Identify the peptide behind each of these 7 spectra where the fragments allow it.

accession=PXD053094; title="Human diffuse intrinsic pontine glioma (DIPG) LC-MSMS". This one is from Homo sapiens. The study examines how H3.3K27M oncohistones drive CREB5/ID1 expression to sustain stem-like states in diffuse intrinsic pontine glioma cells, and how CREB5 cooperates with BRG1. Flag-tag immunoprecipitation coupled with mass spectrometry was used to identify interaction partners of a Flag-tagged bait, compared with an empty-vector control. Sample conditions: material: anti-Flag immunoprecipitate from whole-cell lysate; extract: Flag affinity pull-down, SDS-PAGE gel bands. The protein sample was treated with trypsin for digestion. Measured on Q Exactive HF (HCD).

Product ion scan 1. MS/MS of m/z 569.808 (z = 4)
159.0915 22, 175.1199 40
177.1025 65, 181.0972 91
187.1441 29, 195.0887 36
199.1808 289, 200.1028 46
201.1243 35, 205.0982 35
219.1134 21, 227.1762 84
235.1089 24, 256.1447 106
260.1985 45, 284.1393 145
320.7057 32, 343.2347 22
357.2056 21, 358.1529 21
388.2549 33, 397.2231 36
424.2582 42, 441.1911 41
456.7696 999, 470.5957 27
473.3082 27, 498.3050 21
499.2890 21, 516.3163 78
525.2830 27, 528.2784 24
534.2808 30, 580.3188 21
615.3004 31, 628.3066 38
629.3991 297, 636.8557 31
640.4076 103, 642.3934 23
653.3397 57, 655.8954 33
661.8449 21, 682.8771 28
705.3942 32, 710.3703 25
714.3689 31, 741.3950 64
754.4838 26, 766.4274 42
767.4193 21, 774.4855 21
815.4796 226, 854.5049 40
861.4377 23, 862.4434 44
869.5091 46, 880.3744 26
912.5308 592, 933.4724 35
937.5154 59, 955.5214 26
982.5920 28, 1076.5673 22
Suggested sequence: AQLSDYSDIVTTLDLAPPTKK
Reliability: 0.90
Modified residues: none; Explained intensity: 4%; Backbone bonds with an ion: 6 of 20; Observed mass: 2275.203 Da
Labelled peaks:
* 473.3082 = y4
* 754.4838 = y7 +LAP
* 869.5091 = y8 +D
* 982.5920 = y9 +L
* 200.1028 = b2 +AQ
* 880.3744 = b8

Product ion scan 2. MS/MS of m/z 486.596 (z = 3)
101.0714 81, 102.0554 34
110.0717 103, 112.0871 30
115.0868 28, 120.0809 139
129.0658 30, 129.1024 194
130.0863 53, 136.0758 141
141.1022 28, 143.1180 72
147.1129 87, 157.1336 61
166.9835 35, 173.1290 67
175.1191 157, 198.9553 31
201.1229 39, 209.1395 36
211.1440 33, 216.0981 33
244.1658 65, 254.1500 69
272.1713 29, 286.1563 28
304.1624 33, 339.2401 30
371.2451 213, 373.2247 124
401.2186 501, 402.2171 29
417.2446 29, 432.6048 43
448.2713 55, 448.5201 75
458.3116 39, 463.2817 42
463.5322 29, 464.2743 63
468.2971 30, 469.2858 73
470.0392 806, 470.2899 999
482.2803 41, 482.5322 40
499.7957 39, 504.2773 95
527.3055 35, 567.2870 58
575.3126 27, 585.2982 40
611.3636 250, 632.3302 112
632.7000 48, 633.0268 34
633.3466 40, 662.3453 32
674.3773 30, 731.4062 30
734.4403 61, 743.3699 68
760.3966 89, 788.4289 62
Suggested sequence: QQIQSIQQSIER
Reliability: 0.90
Modified residues: none; Explained intensity: 13%; Backbone bonds with an ion: 7 of 11; Observed mass: 1456.766 Da
Labelled peaks:
* 175.1191 = y1 +R
* 304.1624 = y2 +E
* 417.2446 = y3 +I
* 504.2773 = y4 +S
* 632.3302 = y5 +Q
* 760.3966 = y6 +Q
* 585.2982 = b5
* 743.3699 = y6-NH3
* 567.2870 = b5-H2O
* 101.0714 = a1
* 102.0554 = Imm-E
* 112.0871 = Imm-R-NH3

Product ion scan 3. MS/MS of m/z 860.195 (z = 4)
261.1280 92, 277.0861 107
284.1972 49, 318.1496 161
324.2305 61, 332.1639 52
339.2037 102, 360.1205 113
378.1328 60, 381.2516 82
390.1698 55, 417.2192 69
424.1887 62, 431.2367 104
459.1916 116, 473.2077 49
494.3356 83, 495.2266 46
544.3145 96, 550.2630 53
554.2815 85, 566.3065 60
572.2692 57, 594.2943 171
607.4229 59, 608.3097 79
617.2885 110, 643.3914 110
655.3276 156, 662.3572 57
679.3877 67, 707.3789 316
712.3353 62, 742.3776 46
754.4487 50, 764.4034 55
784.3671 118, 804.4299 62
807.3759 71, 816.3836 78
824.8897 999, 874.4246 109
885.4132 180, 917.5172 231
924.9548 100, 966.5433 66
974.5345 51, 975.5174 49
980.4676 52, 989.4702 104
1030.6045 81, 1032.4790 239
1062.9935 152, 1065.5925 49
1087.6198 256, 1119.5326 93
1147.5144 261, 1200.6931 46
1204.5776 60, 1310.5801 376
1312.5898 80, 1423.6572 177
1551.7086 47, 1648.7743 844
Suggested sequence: VAM(+15.99)LYLPLIGIIM(+15.99)ETVPQLYDFTETHNQR
Reliability: 0.99
Modified residues: oxidation on M3 and oxidation on M13; Explained intensity: 85%; Backbone bonds with an ion: 24 of 28; Observed mass: 3436.751 Da
Labelled peaks:
* 417.2192 = y3 +NQR
* 554.2815 = y4 +H
* 655.3276 = y5 +T
* 784.3671 = y6 +E
* 885.4132 = y7 +T
* 1032.4790 = y8 +F
* 1147.5144 = y9 +D
* 1310.5801 = y10 +Y
* 1423.6572 = y11 +L
* 712.3353 = y11 2+
* 1551.7086 = y12 +Q
* 1648.7743 = y13 +P
* 824.8897 = y13 2+
* 550.2630 = y13 3+
* 874.4246 = y14 2+ +V
* 924.9548 = y15 2+ +T
* 989.4702 = y16 2+ +E
* 1062.9935 = y17 2+ +M(+15.99)
* 1119.5326 = y18 2+ +I
* 1204.5776 = y20 2+ +GI
* 318.1496 = b3 +VAM(+15.99)
* 431.2367 = b4 +L
* 594.2943 = b5 +Y
* 707.3789 = b6 +L
* 804.4299 = b7 +P
* 917.5172 = b8 +L
* 1030.6045 = b9 +I
* 1087.6198 = b10 +G
* 1200.6931 = b11 +I
* 816.3836 = y13-NH3 2+
* 980.4676 = y16-H2O 2+
* 679.3877 = a6
* 261.1280 = internal-M(+15.99)L
* 277.0861 = internal-M(+15.99)E
* 284.1972 = internal-LIG
* 324.2305 = internal-LPL
* 332.1639 = internal-AM(+15.99)L
* 339.2037 = internal-PQL
* 360.1205 = internal-M(+15.99)ET-H2O
* 378.1328 = internal-M(+15.99)ET
* 381.2516 = internal-PLIG
* 390.1698 = internal-IM(+15.99)E
* 424.1887 = internal-M(+15.99)LY
* 494.3356 = internal-PLIGI
* 495.2266 = internal-AM(+15.99)LY
* 607.4229 = internal-PLIGII

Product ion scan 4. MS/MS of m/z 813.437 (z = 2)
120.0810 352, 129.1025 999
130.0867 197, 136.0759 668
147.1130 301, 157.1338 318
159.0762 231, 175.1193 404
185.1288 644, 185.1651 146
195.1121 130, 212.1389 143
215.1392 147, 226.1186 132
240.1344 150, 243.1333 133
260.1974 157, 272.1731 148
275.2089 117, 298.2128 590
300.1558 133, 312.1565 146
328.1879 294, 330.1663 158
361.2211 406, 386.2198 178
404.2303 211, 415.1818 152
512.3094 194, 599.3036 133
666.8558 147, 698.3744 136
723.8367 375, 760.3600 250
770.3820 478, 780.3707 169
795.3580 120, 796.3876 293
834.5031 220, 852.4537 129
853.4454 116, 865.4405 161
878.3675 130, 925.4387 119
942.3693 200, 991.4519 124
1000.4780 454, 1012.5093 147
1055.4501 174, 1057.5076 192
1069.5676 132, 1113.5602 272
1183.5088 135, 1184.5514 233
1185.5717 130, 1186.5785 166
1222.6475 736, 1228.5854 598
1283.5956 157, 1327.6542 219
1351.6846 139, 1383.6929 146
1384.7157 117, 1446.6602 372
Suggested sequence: KFQPLFGDFAAEKK
Reliability: 0.90
Modified residues: none; Explained intensity: 23%; Backbone bonds with an ion: 6 of 13; Observed mass: 1624.859 Da
Labelled peaks:
* 147.1130 = y1 +K
* 275.2089 = y2 +K
* 865.4405 = y8
* 1012.5093 = y9 +F
* 404.2303 = b3 +KFQ
* 1222.6475 = b11
* 1351.6846 = b12 +E
* 129.1025 = y1-H2O
* 130.0867 = y1-NH3
* 666.8558 = y12-H2O 2+
* 386.2198 = b3-H2O
* 120.0810 = Imm-F

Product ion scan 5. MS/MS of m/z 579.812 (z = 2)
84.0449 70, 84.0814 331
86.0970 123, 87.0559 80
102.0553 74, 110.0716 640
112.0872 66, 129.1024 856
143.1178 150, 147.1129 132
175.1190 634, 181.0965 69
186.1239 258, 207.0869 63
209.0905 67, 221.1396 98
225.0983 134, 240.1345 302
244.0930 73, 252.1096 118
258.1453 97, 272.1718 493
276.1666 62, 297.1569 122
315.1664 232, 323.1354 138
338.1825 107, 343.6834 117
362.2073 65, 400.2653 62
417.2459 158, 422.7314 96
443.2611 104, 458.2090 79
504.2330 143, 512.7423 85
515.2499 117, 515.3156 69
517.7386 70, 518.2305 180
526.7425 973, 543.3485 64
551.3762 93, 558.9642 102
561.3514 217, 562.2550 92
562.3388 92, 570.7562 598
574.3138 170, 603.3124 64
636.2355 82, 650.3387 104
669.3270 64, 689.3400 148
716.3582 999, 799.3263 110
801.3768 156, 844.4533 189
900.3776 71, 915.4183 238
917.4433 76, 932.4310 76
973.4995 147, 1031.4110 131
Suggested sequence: GKEKPEVTDR
Reliability: 0.90
Modified residues: none; Explained intensity: 28%; Backbone bonds with an ion: 4 of 9; Observed mass: 1157.609 Da
Labelled peaks:
* 175.1190 = y1 +R
* 716.3582 = y6
* 844.4533 = y7 +K
* 422.7314 = y7 2+
* 973.4995 = y8 +E
* 186.1239 = b2 +GK
* 315.1664 = b3 +E
* 443.2611 = b4 +K
* 297.1569 = b3-H2O
* 84.0449 = Imm-E-H2O
* 84.0814 = Imm-K-NH3
* 102.0553 = Imm-E
* 112.0872 = Imm-R-NH3

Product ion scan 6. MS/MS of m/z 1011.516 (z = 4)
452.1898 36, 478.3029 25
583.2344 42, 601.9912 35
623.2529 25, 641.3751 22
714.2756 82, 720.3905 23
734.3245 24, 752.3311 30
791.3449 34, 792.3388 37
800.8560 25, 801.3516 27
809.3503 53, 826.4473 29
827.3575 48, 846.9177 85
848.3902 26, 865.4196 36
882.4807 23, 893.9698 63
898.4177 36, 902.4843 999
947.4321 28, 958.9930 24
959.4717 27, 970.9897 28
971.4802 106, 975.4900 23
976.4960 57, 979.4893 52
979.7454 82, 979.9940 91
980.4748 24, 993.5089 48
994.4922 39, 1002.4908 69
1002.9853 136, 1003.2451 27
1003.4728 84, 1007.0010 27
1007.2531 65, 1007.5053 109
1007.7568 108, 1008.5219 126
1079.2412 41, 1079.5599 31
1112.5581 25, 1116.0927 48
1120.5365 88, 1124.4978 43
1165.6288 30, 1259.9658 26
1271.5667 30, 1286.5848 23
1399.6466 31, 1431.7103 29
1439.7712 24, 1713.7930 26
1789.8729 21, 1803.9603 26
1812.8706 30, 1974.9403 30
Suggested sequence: GAHGEGNSVSLDFQNSLVSKPDPPPSQNKPATFRPPNR
Reliability: 0.90
Modified residues: none; Explained intensity: 63%; Backbone bonds with an ion: 13 of 37; Observed mass: 4042.035 Da
Labelled peaks:
* 1803.9603 = y16
* 902.4843 = y16 2+
* 601.9912 = y16 3+
* 1008.5219 = y18 2+ +PD
* 1116.0927 = y20 2+ +SK
* 1165.6288 = y21 2+ +V
* 1259.9658 = y35 3+
* 979.4893 = y36 4+ +H
* 452.1898 = b5
* 623.2529 = b7 +GN
* 809.3503 = b9 +SV
* 1124.4978 = b12 +SLD
* 1271.5667 = b13 +F
* 1399.6466 = b14 +Q
* 800.8560 = b16 2+ +NS
* 1713.7930 = b17 +L
* 1812.8706 = b18 +V
* 1120.5365 = b22 2+
* 893.9698 = y16-NH3 2+
* 791.3449 = b9-H2O
* 792.3388 = b9-NH3
* 848.3902 = b17-H2O 2+
* 898.4177 = b18-NH3 2+
* 1007.0010 = p-H2O 4+
* 1007.2531 = p-NH3 4+
* 801.3516 = b16 2+ isotope
* 979.7454 = y36 4+ isotope
* 979.9940 = y36 4+ 2nd isotope
* 1007.5053 = p-NH3 4+ isotope
* 1007.7568 = p-NH3 4+ 2nd isotope

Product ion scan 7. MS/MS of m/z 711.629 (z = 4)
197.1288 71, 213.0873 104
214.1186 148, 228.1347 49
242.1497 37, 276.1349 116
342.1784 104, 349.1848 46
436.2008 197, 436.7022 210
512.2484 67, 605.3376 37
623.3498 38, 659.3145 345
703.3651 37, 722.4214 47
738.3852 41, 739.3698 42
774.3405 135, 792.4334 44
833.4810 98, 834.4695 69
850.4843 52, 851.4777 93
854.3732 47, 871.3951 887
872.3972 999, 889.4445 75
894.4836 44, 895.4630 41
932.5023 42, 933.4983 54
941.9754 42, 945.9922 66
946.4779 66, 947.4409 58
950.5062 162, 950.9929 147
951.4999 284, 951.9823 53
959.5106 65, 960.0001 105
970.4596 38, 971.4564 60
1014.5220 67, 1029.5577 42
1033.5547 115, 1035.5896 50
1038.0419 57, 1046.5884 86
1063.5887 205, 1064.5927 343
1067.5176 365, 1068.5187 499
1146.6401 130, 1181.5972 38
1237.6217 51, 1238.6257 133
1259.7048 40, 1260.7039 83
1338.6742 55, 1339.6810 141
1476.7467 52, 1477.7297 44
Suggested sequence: IQADEVIAILDQEQQGKHELNINPK
Reliability: 0.60
Observed mass: 2842.487 Da
Labelled peaks:
* 889.4445 = y15 2+
* 945.9922 = y16 2+ +L
* 1038.0419 = y18 2+ +AI
* 242.1497 = b2 +IQ
* 1259.7048 = y11-H2O